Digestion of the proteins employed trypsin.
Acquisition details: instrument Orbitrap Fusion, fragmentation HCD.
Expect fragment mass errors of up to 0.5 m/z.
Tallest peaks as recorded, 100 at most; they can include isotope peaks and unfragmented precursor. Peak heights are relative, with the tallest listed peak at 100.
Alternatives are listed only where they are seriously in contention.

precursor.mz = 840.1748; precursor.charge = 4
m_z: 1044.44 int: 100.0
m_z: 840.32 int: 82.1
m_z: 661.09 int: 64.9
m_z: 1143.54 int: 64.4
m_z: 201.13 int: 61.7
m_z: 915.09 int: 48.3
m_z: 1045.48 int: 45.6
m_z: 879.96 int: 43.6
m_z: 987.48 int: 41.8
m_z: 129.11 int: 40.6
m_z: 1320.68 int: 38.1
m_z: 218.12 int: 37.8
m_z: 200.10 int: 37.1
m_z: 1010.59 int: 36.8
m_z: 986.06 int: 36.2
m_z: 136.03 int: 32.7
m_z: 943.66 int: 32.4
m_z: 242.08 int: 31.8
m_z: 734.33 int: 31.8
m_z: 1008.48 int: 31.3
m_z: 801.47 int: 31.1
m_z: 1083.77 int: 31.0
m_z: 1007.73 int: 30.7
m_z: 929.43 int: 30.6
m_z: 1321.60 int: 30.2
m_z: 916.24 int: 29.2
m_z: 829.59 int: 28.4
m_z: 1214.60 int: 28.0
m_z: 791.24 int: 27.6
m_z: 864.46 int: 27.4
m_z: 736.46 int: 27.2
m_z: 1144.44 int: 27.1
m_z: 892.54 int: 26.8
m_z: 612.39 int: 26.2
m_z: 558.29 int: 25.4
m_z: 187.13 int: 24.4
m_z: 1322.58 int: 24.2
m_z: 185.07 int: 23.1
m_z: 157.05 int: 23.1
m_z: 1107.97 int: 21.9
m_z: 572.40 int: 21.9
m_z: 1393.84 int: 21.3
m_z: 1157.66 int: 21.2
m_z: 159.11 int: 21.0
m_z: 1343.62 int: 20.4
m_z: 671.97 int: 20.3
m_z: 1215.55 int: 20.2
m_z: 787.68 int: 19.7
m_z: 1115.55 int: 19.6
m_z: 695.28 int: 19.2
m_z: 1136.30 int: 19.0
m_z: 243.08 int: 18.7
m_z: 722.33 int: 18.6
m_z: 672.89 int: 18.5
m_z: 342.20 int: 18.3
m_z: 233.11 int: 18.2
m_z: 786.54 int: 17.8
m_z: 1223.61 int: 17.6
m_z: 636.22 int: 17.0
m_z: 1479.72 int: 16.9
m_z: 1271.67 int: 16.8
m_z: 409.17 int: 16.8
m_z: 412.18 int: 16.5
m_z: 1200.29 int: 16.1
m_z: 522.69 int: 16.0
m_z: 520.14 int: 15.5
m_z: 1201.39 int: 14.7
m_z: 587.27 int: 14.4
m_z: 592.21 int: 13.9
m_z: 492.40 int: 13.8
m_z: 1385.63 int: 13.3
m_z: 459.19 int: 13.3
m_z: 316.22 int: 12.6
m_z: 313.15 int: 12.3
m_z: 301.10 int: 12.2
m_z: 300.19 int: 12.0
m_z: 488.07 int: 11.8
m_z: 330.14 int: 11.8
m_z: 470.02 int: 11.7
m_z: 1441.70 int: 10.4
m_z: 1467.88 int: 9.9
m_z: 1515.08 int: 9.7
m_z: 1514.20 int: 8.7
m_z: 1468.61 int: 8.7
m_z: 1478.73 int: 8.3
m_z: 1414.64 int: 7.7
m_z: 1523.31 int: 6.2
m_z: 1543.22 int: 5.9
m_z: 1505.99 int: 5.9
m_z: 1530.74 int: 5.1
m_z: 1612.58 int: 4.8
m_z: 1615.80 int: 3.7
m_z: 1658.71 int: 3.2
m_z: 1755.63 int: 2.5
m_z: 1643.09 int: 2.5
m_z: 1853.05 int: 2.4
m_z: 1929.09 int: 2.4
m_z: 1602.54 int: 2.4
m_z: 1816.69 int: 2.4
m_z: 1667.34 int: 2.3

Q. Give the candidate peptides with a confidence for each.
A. {"LFDRYYGEVAEEGTFLFPHVADTLGALQAK": 0.99}

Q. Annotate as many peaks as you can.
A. 129.11: y1-H2O, 136.03: imm(Y), 200.10: y2-H2O, 201.13: y2-NH3, 218.12: y2, 233.11: a2, 459.19: y4, 522.69: b8^2, 572.40: b9^2, 587.27: y6, 612.39: y12^2, 661.09: y13^2, 695.28: b5, 734.33: y14^2, 791.24: y15^2 or b20^3, 801.47: y8, 864.46: y16^2, 915.09: y17^2, 943.66: y18^2, 987.48: y10, 1008.48: y19^2, 1010.59: b17-H2O^2, 1044.44: b8, 1045.48: b8+i, 1107.97: y21^2, 1115.55: a9, 1143.54: b9, 1144.44: b9+i, 1157.66: y22^2, 1214.60: b10, 1215.55: b10+i, 1223.61: y12, 1320.68: y13, 1321.60: y13+i, 1343.62: b11, 1414.64: b25^2, 1467.88: y14, 1612.58: b14-H2O

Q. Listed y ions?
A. y2, y4, y6, y8, y10, y12, y13, y14, y16, y17, y18, y19, y21 and y22.

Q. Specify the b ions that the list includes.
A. b5, b8, b9, b10, b11 and b25.

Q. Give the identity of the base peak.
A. At m/z 1044.44 the ion is b8, which denotes the first 8 residues (LFDRYYGE), charge 1+.

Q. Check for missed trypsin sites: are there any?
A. Number missed: 1, directly after R4.